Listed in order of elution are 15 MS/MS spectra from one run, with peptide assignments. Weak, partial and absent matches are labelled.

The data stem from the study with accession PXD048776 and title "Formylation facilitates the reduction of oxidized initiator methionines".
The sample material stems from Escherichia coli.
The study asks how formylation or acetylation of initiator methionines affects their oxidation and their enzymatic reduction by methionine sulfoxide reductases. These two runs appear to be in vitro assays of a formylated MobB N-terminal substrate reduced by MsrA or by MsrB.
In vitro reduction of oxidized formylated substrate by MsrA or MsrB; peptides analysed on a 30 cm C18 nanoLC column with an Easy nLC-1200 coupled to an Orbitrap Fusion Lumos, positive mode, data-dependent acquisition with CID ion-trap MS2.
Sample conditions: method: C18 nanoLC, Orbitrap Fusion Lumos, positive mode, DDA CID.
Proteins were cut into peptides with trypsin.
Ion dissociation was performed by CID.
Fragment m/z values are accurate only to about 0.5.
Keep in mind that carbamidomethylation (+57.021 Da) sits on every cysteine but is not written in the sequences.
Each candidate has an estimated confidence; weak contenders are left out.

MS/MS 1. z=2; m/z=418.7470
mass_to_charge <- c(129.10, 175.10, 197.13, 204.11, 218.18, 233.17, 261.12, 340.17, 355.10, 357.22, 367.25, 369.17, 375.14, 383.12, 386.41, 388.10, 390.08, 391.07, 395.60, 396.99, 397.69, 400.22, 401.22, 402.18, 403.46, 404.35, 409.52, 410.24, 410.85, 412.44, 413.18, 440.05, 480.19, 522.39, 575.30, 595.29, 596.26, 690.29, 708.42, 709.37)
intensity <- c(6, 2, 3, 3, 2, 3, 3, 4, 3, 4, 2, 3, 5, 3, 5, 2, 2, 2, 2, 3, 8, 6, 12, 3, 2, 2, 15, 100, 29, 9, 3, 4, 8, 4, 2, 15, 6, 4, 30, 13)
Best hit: KLDLYGK - almost certain
Mass error: -1.1 ppm
Share of listed intensity explained: 31%
Termini: one end was not made by the enzyme
Peak identities: 204.11 (y2); 367.25 (y3); 480.19 (y4); 595.29 (y5); 708.42 (y6); 357.22 (b3); 129.10 (y1-H2O); 340.17 (b3-NH3); 409.52 (precursor-H2O++); 596.26 (y5 isotope); 709.37 (y6 isotope)

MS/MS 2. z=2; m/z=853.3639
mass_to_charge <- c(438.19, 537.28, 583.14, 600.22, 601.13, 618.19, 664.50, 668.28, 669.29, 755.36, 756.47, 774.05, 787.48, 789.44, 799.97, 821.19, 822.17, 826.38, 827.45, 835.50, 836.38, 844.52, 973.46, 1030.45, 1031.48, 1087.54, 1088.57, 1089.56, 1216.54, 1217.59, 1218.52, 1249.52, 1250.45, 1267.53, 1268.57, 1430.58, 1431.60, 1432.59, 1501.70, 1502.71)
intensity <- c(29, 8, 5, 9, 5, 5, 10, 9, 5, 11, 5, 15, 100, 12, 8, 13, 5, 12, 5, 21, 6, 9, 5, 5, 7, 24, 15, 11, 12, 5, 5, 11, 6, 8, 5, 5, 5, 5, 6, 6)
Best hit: GTSDQEGGM[Oxidation]ASMVYAGK via the M+1 peak - almost certain
Share of listed intensity explained: 50%
Peak identities: 438.19 (y4); 537.28 (y5); 668.28 (y6); 755.36 (y7); 826.38 (y8); 973.46 (y9); 1030.45 (y10); 1087.54 (y11); 1216.54 (y12); 774.05 (y15++); 618.19 (b6); 1267.53 (b13); 1430.58 (b14); 1501.70 (b15); 600.22 (b6-H2O); 1249.52 (b13-H2O); 669.29 (y6 isotope); 756.47 (y7 isotope); 827.45 (y8 isotope); 1088.57 (y11 isotope); 1217.59 (y12 isotope); 1268.57 (b13 isotope); 1431.60 (b14 isotope); 1502.71 (b15 isotope)

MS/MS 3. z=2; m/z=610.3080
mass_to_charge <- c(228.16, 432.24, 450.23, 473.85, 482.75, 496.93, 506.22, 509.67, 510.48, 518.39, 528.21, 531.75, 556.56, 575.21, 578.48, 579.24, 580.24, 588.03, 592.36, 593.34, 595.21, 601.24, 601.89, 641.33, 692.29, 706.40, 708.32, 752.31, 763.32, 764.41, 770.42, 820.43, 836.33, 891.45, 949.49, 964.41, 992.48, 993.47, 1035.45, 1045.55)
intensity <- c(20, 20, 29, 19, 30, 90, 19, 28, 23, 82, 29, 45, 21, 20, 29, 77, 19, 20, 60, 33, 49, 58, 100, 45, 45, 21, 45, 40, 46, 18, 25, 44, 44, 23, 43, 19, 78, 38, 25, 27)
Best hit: NITQAIEQM[Oxidation]R - almost certain
Mass error: -1.0 ppm
Share of listed intensity explained: 44%
Termini: one end was not made by the enzyme
Peak identities: 450.23 (y3); 579.24 (y4); 692.29 (y5); 763.32 (y6); 891.45 (y7); 992.48 (y8); 496.93 (y8++); 228.16 (b2); 528.21 (b5); 641.33 (b6); 770.42 (b7); 1045.55 (b9); 432.24 (y3-H2O); 601.24 (precursor-H2O++); 580.24 (y4 isotope); 764.41 (y6 isotope); 993.47 (y8 isotope)

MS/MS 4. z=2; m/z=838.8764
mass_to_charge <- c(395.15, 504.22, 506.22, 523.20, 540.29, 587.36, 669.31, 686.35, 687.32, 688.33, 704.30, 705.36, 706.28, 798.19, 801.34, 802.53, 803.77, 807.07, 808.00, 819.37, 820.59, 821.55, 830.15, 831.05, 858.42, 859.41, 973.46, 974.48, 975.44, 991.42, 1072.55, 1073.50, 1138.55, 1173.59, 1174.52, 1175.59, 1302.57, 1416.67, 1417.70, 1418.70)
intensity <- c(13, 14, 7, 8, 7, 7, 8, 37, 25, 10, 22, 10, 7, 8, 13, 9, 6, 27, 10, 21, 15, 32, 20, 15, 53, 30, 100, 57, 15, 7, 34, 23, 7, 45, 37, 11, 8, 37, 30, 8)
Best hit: LM[Oxidation]NETVDGDYQTFK - almost certain
Mass error: -1.0 ppm
Share of listed intensity explained: 71%
Termini: one end was not made by the enzyme
Peak identities: 395.15 (y3); 523.20 (y4); 686.35 (y5); 801.34 (y6); 858.42 (y7); 973.46 (y8); 1072.55 (y9); 1173.59 (y10); 1302.57 (y11); 1416.67 (y12); 504.22 (b4); 704.30 (b6); 819.37 (b7); 991.42 (b9); 506.22 (y4-NH3); 669.31 (y5-NH3); 830.15 (precursor-H2O++); 705.36 (b6 isotope); 974.48 (y8 isotope); 1073.50 (y9 isotope); 1174.52 (y10 isotope); 1417.70 (y12 isotope)

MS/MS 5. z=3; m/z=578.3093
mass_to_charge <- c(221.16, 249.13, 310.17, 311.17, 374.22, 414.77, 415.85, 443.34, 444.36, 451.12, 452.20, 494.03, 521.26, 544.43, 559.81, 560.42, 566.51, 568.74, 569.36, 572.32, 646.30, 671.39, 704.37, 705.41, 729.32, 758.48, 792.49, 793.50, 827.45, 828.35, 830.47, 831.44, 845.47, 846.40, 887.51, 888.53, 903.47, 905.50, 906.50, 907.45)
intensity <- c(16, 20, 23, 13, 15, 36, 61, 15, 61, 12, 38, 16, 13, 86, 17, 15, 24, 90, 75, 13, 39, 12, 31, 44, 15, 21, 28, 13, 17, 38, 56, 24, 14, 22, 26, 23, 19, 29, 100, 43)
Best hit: VSSSEGVTVGPVLM[Oxidation]GVAK - highly likely
Mass error: -0.9 ppm
Share of listed intensity explained: 46%
Peak identities: 374.22 (y4); 521.26 (y5); 830.47 (y8); 415.85 (y8++); 887.51 (y9); 444.36 (y9++); 494.03 (y10++); 544.43 (y11++); 646.30 (b7); 846.40 (b9); 903.47 (b10); 452.20 (b10++); 758.48 (b16++); 729.32 (b8-H2O); 414.77 (b9-H2O++); 443.34 (b10-H2O++); 671.39 (b14-H2O++); 572.32 (precursor-H2O+++); 831.44 (y8 isotope)

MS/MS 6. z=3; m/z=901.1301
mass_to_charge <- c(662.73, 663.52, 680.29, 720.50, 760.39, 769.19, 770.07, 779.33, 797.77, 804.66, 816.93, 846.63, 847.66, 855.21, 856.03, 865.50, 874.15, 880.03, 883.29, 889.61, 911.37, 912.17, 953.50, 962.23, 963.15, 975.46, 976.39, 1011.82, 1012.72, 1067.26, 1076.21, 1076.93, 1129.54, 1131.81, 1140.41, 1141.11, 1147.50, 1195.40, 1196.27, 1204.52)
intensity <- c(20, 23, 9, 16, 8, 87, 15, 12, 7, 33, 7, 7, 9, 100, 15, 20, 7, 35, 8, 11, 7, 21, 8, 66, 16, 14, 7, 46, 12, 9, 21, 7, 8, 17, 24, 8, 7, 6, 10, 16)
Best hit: M[Oxidation]FQQEVTITAPN[Deamidated]GLHTRPAAQFVK - highly likely
Mass error: -0.3 ppm
Share of listed intensity explained: 64%
Peak identities: 663.52 (y6); 760.39 (y7); 720.50 (y13++); 769.19 (y14++); 804.66 (y15++); 855.21 (y16++); 911.37 (y17++); 962.23 (y18++); 1011.82 (y19++); 1076.21 (y20++); 1140.41 (y21++); 1204.52 (y22++); 680.29 (b5); 779.33 (b6); 1067.26 (y20-H2O++); 975.46 (b8-H2O); 1147.50 (b10-H2O)

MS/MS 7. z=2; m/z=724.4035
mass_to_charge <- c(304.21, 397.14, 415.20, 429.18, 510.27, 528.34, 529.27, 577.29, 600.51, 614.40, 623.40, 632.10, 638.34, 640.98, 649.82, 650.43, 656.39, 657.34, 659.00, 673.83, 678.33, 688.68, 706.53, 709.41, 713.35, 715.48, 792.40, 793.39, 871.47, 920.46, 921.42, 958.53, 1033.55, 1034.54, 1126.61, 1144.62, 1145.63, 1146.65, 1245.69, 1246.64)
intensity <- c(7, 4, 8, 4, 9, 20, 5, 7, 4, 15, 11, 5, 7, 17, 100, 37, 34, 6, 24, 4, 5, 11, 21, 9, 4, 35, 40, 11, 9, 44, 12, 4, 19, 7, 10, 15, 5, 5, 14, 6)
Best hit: VTTIIQGGTSSVTAL - almost certain
Mass error: -0.4 ppm
Share of listed intensity explained: 56%
Termini: one end was not made by the enzyme
Peak identities: 304.21 (y3); 577.29 (y6); 678.33 (y7); 792.40 (y9); 920.46 (y10); 1033.55 (y11); 415.20 (b4); 528.34 (b5); 656.39 (b6); 713.35 (b7); 871.47 (b9); 958.53 (b10); 1144.62 (b12); 1245.69 (b13); 397.14 (b4-H2O); 510.27 (b5-H2O); 638.34 (b6-H2O); 1126.61 (b12-H2O); 715.48 (precursor-H2O++); 529.27 (b5 isotope); 657.34 (b6 isotope); 793.39 (y9 isotope); 921.42 (y10 isotope); 1034.54 (y11 isotope); 1145.63 (b12 isotope); 1246.64 (b13 isotope)

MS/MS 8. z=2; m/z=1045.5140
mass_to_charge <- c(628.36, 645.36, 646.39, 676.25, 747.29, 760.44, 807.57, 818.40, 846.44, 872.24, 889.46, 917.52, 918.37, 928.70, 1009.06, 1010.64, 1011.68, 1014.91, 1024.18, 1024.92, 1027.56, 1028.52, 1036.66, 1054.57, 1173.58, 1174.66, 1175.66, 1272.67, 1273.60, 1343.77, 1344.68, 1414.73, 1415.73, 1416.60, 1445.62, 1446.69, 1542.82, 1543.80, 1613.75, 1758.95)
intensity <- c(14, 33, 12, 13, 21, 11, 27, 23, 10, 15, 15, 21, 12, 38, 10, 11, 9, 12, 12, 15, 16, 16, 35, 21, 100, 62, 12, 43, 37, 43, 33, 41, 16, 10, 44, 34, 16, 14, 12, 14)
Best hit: AM[Dioxidation]IEAGAAAVHFEDQLASVK - highly likely
Mass error: -0.7 ppm
Share of listed intensity explained: 85%
Peak identities: 645.36 (y6); 760.44 (y7); 889.46 (y8); 1173.58 (y10); 1272.67 (y11); 1343.77 (y12); 1414.73 (y13); 1542.82 (y15); 1613.75 (y16); 807.57 (y16++); 872.24 (y17++); 928.70 (y18++); 676.25 (b7); 747.29 (b8); 818.40 (b9); 917.52 (b10); 1054.57 (b11); 1445.62 (b14); 628.36 (y6-NH3); 1036.66 (precursor-H2O++); 646.39 (y6 isotope); 918.37 (b10 isotope); 1174.66 (y10 isotope); 1273.60 (y11 isotope); 1344.68 (y12 isotope); 1415.73 (y13 isotope); 1446.69 (b14 isotope); 1543.80 (y15 isotope)

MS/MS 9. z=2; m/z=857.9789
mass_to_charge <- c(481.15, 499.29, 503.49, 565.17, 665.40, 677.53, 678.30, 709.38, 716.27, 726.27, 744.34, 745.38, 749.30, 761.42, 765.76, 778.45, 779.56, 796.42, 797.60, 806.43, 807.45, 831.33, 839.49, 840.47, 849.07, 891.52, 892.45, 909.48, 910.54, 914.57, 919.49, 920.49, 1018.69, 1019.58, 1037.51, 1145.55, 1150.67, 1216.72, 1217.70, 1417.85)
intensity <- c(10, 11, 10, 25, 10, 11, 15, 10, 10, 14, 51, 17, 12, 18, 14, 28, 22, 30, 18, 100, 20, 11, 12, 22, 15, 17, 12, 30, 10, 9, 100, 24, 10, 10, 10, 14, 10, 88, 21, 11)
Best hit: ALISNPTVIGAIM[Dioxidation]VQR - highly likely
Mass error: -0.9 ppm
Share of listed intensity explained: 70%
Peak identities: 565.17 (y4); 678.30 (y5); 749.30 (y6); 806.43 (y7); 919.49 (y8); 1216.72 (y11); 1417.85 (y13); 709.38 (y13++); 499.29 (b5); 796.42 (b8); 909.48 (b9); 1037.51 (b11); 1150.67 (b12); 481.15 (b5-H2O); 778.45 (b8-H2O); 891.52 (b9-H2O); 1019.58 (b11-H2O); 849.07 (precursor-H2O++); 797.60 (b8 isotope); 807.45 (y7 isotope); 910.54 (b9 isotope); 920.49 (y8 isotope); 1217.70 (y11 isotope)

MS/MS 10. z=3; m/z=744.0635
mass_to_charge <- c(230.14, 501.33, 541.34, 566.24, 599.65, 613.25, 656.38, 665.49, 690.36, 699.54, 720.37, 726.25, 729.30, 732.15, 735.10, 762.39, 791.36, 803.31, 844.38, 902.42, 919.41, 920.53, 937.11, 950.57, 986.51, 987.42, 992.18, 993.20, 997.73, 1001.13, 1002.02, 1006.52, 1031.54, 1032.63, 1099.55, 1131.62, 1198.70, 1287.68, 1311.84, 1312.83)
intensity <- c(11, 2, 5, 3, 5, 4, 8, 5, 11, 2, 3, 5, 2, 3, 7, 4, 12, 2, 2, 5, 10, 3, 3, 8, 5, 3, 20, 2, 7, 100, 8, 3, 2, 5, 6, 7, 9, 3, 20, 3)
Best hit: M[Oxidation]APALLTGNTIVIKPSEFTPN - highly likely
Mass error: -1.3 ppm
Share of listed intensity explained: 79%
Termini: one end was not made by the enzyme
Peak identities: 230.14 (y2); 791.36 (y7); 919.41 (y8); 1032.63 (y9); 1131.62 (y10); 566.24 (y10++); 1006.52 (y19++); 613.25 (b6); 986.51 (b10); 1099.55 (b11); 1198.70 (b12); 1311.84 (b13); 656.38 (b13++); 720.37 (b14++); 950.57 (b18++); 1001.13 (b19++); 902.42 (y8-NH3); 997.73 (y19-H2O++); 541.34 (b11-H2O++); 992.18 (b19-H2O++); 920.53 (y8 isotope); 987.42 (b10 isotope); 1312.83 (b13 isotope)

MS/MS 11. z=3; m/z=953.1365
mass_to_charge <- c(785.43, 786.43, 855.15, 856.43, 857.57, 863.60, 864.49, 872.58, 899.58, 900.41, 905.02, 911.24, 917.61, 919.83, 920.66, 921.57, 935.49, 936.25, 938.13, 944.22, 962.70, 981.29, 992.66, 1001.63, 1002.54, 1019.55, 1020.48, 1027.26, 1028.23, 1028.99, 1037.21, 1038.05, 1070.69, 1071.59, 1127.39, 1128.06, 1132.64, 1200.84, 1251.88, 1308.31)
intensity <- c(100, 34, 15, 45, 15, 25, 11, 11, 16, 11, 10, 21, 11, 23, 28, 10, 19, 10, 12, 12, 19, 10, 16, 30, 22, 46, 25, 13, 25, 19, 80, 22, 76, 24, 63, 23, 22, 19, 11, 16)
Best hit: IENTFLSEDQVDQLALYAPQATVNR plus a sodium ion in place of a proton (+21.982 Da), site not determined - about even
Peak identities: 785.43 (y7); 856.43 (y8); 1019.55 (y9); 1132.64 (y10); 962.70 (y17++); 1027.26 (y18++); 1070.69 (y19++); 1127.39 (y20++); 1200.84 (y21++); 1308.31 (y23++); 863.60 (b15++); 1001.63 (b17++); 1037.21 (b18++); 992.66 (b17-H2O++); 786.43 (y7 isotope); 857.57 (y8 isotope); 1020.48 (y9 isotope)

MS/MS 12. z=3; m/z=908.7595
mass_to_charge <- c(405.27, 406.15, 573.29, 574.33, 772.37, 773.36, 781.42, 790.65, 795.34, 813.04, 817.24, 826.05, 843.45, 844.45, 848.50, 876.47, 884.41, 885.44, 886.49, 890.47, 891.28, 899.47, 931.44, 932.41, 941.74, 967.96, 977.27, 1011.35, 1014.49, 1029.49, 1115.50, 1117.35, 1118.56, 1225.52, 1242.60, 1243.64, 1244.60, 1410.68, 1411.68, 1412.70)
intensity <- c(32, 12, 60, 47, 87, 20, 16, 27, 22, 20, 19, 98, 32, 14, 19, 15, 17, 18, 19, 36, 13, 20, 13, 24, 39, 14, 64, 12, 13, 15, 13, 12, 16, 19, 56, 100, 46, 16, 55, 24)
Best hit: TQTGALIM[Dioxidation]IFDSADGAADAAPAQAEEK - less likely
Peak identities: 405.27 (y3); 772.37 (y7); 843.45 (y8); 1029.49 (y10); 813.04 (b16++); 941.74 (b19++); 977.27 (b20++); 1225.52 (b25++); 932.41 (b19-H2O++); 967.96 (b20-H2O++); 848.50 (b8 or b17++); 406.15 (y3 isotope); 773.36 (y7 isotope); 844.45 (y8 isotope)

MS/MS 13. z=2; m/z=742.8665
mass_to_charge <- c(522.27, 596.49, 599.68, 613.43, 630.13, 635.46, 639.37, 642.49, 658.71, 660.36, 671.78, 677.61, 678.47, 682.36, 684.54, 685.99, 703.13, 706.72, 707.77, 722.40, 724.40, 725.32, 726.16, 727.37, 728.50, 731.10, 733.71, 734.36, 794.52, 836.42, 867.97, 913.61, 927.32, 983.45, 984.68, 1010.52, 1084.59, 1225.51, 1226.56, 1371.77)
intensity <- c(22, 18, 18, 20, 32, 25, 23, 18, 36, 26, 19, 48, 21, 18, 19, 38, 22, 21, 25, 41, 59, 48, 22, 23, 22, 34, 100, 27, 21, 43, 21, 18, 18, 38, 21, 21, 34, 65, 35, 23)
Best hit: IN[Deamidated]GDTFNSIFDIK - almost certain
Mass error: -0.7 ppm
Share of listed intensity explained: 35%
Peak identities: 522.27 (y4); 635.46 (y5); 722.40 (y6); 836.42 (y7); 983.45 (y8); 1084.59 (y9); 1371.77 (y12); 1225.51 (b11); 733.71 (precursor-H2O++); 1226.56 (b11 isotope)

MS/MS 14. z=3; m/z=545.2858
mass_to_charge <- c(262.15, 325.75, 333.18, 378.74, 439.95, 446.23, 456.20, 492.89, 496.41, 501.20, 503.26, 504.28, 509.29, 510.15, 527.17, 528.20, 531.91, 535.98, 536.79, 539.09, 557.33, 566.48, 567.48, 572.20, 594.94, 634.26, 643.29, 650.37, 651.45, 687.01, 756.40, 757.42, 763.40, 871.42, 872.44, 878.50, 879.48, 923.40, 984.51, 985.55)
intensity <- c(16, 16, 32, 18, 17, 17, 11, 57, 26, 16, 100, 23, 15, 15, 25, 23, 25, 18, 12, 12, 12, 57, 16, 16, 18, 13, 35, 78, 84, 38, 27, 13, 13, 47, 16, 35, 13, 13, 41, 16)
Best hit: GGGDTLAAIDLFGIADK - almost certain
Mass error: -0.2 ppm
Share of listed intensity explained: 84%
Termini: one end was not made by the enzyme
Peak identities: 262.15 (y2); 333.18 (y3); 446.23 (y4); 503.26 (y5); 650.37 (y6); 325.75 (y6++); 763.40 (y7); 878.50 (y8); 439.95 (y8++); 496.41 (y9++); 531.91 (y10++); 501.20 (b6); 572.20 (b7); 643.29 (b8); 756.40 (b9); 378.74 (b9++); 871.42 (b10); 984.51 (b11); 492.89 (b11++); 566.48 (b12++); 594.94 (b13++); 651.45 (b14++); 687.01 (b15++); 557.33 (b12-H2O++); 504.28 (y5 isotope); 757.42 (b9 isotope); 872.44 (b10 isotope); 879.48 (y8 isotope); 985.55 (b11 isotope)

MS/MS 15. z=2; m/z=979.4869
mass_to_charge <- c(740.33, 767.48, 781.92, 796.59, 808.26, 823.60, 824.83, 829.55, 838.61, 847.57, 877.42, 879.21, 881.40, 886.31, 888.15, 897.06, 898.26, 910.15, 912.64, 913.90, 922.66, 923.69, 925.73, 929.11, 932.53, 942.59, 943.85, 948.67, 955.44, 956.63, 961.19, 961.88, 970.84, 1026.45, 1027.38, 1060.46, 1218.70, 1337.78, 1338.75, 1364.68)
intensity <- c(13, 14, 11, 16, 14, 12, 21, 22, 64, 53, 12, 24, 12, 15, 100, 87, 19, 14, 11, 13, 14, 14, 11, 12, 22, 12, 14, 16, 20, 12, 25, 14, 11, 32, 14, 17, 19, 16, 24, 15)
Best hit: AFDGYWGTKPQIDTLVF - highly likely
Mass error: -1.5 ppm
Share of listed intensity explained: 31%
Termini: one end was not made by the enzyme
Peak identities: 932.53 (y8); 1060.46 (y9); 1218.70 (y11); 740.33 (b6); 1026.45 (b9); 1364.68 (b12); 847.57 (b15++); 897.06 (b16++); 1027.38 (b9 isotope)